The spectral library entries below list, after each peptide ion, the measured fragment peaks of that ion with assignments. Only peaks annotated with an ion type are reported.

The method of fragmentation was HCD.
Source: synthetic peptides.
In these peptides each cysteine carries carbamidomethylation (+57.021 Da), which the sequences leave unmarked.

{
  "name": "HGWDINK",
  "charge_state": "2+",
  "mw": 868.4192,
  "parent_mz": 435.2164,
  "peaks": [[496.193,100,"b4"],[110.071,89,"immonium H"],[129.102,77,"y1-H2O"],[195.088,51,"b2"],[261.155,34,"y2"],[359.134,31,"GWD internal"],[147.113,28,"y1"],[609.277,27,"b5"],[130.086,24,"y1-NH3"],[581.283,23,"a5"],[732.366,20,"y6"],[381.167,17,"b3"],[244.129,15,"y2-NH3"],[374.239,13,"y3"],[723.319,8,"b6"],[478.182,8,"b4-H2O"],[363.156,8,"b3-H2O"],[167.093,8,"a2"],[244.107,7,"GW internal"],[302.113,7,"WD internal"],[489.267,6,"y4"],[706.296,6,"b6-NH3"],[357.211,5,"y3-NH3"],[675.351,4,"y5"],[426.702,4,"parent-NH3^2+"],[472.219,4,"GWDI internal"],[715.344,4,"y6-NH3"]]
}
Chance of being right: 99%

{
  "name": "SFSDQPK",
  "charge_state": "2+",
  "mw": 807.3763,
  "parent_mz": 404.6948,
  "peaks": [[207.113,100,"a2"],[574.282,84,"y5"],[244.165,26,"y2"],[120.081,15,"immonium F"],[235.107,11,"b2"],[355.197,6,"y3-NH3"],[395.689,5,"parent-H2O^2+"],[487.250,5,"y4"],[372.224,4,"y3"],[721.351,4,"y6"],[354.213,4,"y3-H2O"],[226.155,3,"y2-H2O"],[361.178,3,"y6^2+"],[129.102,3,"y1-H2O"],[147.113,3,"y1"],[352.173,2,"y6-H2O^2+"],[556.272,2,"y5-H2O"],[331.124,2,"SDQ internal"],[703.342,2,"y6-H2O"],[244.093,1,"DQ internal"],[294.145,1,"a3"]]
}
Chance of being right: 99%

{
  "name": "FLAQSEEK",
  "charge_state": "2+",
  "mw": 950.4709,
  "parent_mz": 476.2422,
  "peaks": [[120.081,100,"immonium F"],[233.165,55,"a2"],[691.325,42,"y6"],[492.230,23,"y4"],[276.155,13,"y2"],[258.145,13,"y2-H2O"],[261.159,11,"b2"],[200.103,11,"AQ internal"],[804.409,9,"y7"],[603.261,8,"y5-NH3"],[147.113,8,"y1"],[129.102,8,"y1-H2O"],[387.187,7,"y3-H2O"],[217.082,7,"SE internal"],[287.135,6,"AQS internal"],[620.286,5,"y5"],[346.124,5,"SEE internal"],[269.123,4,"AQS-H2O internal"],[405.199,4,"y3"],[602.279,4,"y5-H2O"],[130.086,3,"y1-NH3"],[416.175,3,"AQSE internal"],[673.316,3,"y6-H2O"]]
}
Chance of being right: 99%

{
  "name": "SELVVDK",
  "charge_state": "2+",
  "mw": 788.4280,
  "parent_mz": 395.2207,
  "peaks": [[189.087,100,"a2"],[262.140,84,"y2"],[361.208,73,"y3"],[217.082,65,"b2"],[573.361,38,"y5"],[460.276,34,"y4"],[213.160,33,"LV internal"],[147.113,29,"y1"],[185.165,23,"LV-CO internal"],[129.102,15,"y1-H2O"],[130.086,10,"y1-NH3"],[330.166,9,"b3"],[244.129,9,"y2-H2O"],[171.149,6,"VV-CO internal"],[314.171,4,"VVD internal"],[245.112,4,"y2-NH3"],[343.199,4,"y3-H2O"],[427.255,4,"LVVD internal"],[243.134,4,"EL internal"],[312.156,3,"b3-H2O"],[199.144,3,"VV internal"],[684.393,3,"y6-H2O"],[324.192,3,"ELV-H2O internal"],[215.138,3,"EL-CO internal"],[312.227,3,"LVV internal"],[342.203,3,"ELV internal"],[702.403,3,"y6"],[215.102,3,"VD internal"],[199.071,2,"b2-H2O"]]
}
Chance of being right: 99%